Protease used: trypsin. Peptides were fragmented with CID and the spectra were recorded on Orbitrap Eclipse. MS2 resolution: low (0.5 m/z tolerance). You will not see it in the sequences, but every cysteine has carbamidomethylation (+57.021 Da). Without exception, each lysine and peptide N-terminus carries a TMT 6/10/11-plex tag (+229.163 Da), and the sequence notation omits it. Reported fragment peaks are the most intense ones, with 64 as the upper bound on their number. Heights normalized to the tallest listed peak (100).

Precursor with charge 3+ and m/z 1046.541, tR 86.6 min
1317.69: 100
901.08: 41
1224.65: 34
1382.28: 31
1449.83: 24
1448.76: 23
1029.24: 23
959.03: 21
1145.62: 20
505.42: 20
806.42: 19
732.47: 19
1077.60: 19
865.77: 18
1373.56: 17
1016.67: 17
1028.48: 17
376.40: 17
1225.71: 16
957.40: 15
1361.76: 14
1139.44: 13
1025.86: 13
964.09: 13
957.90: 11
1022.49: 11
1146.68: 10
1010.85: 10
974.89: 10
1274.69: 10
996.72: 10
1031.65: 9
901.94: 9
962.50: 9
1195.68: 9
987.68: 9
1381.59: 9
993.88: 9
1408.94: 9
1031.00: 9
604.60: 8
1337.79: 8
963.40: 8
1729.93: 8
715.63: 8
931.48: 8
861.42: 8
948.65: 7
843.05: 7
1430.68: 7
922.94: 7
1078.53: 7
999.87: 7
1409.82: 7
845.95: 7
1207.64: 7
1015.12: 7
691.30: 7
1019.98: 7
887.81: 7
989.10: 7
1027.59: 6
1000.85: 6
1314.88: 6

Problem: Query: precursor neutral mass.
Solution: The m/z less the proton mass (1.00728), all multiplied by 3, is 3136.601 Da.

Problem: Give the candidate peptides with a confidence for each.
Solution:
1. SSSLSDPLEESSPIAAIFDTENLEK (99%)

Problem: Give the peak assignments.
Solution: b16^2 at 901.08, y8 at 1224.65, b12 isotope at 1449.83, b12 at 1448.76, b9 at 1145.62, y2 at 505.42, b6 at 806.42, y4 at 732.47, y7 at 1077.60, b15^2 at 865.77, b8 at 1016.67, y1 at 376.40, y8 isotope at 1225.71, b17^2 at 957.40, b11 at 1361.76, b20^2 at 1139.44, b9 isotope at 1146.68, b10 at 1274.69, y6 at 962.50, b24^2 at 1381.59, y10 at 1408.94, b18^2 at 1031.00, y9 at 1337.79, b15 at 1729.93, y5 at 861.42, b17-18^2 at 948.65, b12-18 at 1430.68, y7 isotope at 1078.53, y10 isotope at 1409.82, y13^2 at 845.95, y8-17 at 1207.64, b5 at 691.30